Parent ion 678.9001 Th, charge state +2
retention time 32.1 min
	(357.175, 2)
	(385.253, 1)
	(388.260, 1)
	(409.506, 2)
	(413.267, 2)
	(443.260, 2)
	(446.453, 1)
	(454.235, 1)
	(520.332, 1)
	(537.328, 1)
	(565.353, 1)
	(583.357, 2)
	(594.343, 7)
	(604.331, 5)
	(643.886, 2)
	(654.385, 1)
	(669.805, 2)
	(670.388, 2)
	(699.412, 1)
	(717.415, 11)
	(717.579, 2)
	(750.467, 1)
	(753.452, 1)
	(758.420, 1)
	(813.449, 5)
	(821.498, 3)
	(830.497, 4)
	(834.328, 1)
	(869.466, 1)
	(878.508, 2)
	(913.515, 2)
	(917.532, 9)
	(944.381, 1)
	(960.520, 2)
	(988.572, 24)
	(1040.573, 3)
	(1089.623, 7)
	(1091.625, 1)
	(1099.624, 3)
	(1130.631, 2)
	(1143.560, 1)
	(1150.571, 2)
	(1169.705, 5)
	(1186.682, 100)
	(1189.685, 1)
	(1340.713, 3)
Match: AVPTASLLSELQK - 90%
Modifications: none | Measured neutral mass: 1355.786 Da | Peptide ends: one end was not made by the enzyme | Stretches of unproven order: A1-V2, S9-E10, L11-K13
Matched peaks: 388.260 is y3; 604.331 is y5; 717.415 is y6; 830.497 is y7; 917.532 is y8; 988.572 is y9; 1089.623 is y10; 1186.682 is y11; 753.452 is b8; 699.412 is y6-H2O; 670.388 is precursor-NH3++; 357.175 is internal PTAS

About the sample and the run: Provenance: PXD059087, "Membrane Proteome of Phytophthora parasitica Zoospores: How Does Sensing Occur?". Origin (species): Phytophthora nicotianae. Conditions of this sample: material: zoospore flagella membrane fraction; time: zoospore stage; medium: V8 liquid medium, then 2% water agar for 7 days, zoospores released in water; extract: membrane-enriched (Mem-PER), SDS-PAGE gel band in-gel tryptic digest. Proteins were proteolysed with trypsin. The peptides were measured on timsTOF Pro.